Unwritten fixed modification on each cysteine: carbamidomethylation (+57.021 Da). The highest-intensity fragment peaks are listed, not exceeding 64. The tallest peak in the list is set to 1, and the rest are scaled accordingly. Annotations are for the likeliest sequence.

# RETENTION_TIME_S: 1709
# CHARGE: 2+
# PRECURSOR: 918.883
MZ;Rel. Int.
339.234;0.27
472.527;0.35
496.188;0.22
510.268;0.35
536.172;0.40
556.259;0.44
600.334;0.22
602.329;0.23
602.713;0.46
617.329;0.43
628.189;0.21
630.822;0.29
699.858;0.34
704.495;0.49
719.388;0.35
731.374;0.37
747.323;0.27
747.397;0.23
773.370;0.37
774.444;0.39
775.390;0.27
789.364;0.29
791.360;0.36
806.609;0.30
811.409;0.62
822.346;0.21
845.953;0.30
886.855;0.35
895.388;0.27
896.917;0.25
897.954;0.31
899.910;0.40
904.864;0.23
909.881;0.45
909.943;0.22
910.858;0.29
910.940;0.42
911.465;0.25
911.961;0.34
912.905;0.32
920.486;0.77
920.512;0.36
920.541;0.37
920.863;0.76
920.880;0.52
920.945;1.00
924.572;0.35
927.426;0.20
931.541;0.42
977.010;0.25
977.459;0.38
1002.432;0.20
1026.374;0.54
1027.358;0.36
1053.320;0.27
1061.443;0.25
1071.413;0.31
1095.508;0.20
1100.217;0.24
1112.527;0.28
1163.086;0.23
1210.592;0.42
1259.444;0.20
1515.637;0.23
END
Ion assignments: no ion series assigned
Sequences that fit: unknown
Neutral mass: 1835.751 Da

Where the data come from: The sample: organism: Macaca fascicularis; material: sperm. Cleavage enzyme: trypsin. Acquired on timsTOF Pro.